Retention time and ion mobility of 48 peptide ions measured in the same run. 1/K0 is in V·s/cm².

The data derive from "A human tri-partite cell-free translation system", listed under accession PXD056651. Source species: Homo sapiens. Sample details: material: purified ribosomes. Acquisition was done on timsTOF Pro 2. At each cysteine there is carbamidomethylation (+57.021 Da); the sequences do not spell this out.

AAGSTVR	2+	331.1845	5.7	0.687
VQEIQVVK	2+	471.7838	34.4	0.795
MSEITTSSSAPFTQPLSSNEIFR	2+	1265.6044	90.4	1.260
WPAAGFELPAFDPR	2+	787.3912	103.3	1.036
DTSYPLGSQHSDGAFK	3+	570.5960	41.2	0.844
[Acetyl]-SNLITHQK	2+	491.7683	15.2	0.847
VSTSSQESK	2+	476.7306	7.6	0.774
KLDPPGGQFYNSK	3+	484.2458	39.7	0.727
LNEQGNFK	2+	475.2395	17.2	0.778
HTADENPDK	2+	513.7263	4.9	0.787
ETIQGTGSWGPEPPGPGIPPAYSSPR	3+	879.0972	78.3	0.978
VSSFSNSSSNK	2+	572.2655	11.1	0.874
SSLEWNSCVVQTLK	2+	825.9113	74.0	1.108
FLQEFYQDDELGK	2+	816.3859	73.7	1.040
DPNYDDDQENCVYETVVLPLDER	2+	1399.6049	94.3	1.328
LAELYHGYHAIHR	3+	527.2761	30.9	0.818
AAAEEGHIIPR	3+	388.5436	25.1	0.752
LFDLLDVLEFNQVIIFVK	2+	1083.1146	106.5	1.250
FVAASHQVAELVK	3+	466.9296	49.3	0.822
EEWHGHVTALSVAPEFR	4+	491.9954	62.4	0.830
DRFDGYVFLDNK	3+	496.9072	68.4	0.723
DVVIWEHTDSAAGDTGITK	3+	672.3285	62.6	0.948
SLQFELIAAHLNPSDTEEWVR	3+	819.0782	100.6	0.953
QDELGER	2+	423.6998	12.5	0.750
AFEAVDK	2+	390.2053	20.5	0.733
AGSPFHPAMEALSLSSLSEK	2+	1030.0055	81.9	1.215
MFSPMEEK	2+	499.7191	41.7	0.832
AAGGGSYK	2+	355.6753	5.5	0.679
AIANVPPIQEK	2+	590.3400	48.4	0.891
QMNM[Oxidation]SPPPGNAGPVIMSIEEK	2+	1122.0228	74.9	1.202
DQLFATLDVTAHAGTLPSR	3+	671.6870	83.6	0.951
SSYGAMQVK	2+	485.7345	24.5	0.818
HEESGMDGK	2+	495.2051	5.7	0.809
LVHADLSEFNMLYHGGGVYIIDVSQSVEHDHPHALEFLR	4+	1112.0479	103.7	1.236
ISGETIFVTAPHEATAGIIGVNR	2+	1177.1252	81.8	1.308
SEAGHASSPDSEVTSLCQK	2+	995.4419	31.0	1.122
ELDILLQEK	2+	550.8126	70.6	0.877
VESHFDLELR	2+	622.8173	55.2	0.940
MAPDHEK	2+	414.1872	7.0	0.748
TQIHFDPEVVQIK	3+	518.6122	68.7	0.787
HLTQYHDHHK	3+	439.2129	4.0	0.769
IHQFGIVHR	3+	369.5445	24.7	0.691
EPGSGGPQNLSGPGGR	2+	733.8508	25.2	0.942
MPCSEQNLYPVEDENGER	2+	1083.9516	52.2	1.149
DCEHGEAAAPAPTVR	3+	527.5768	23.4	0.892
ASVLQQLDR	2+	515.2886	49.0	0.819
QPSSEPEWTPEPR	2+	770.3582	44.3	0.999
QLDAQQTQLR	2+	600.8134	26.8	0.892